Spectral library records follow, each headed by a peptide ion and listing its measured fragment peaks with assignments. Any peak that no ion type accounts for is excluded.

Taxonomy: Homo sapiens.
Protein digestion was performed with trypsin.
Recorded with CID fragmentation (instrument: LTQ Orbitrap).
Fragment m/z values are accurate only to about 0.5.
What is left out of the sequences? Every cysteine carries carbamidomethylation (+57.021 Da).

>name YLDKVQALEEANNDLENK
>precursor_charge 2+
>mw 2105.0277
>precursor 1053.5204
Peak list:
619.3[588] (b5+)
747.3[709] (b6+)
818.4[445] (b7+)
846.4[758] (y7+)
857.8[324] (y15++)
858.9[327] (b15++)
913.4[822] (b8-H2O+)
915.3[509] (y16++)
931.5[392] (b8+)
1044.6[1000] (prec-H2O++)
1157.4[281] (y10-H2O+)
1175.5[496] (y10+)
1260.7[241] (b11+)
1288.5[601] (y11+)
1289.6[322] (y11+ isotope)
1359.7[280] (y12+)
1487.5[653] (y13+)
1586.8[642] (y14+)
1587.7[275] (y14+ isotope)
Assignment confidence: confident, 99%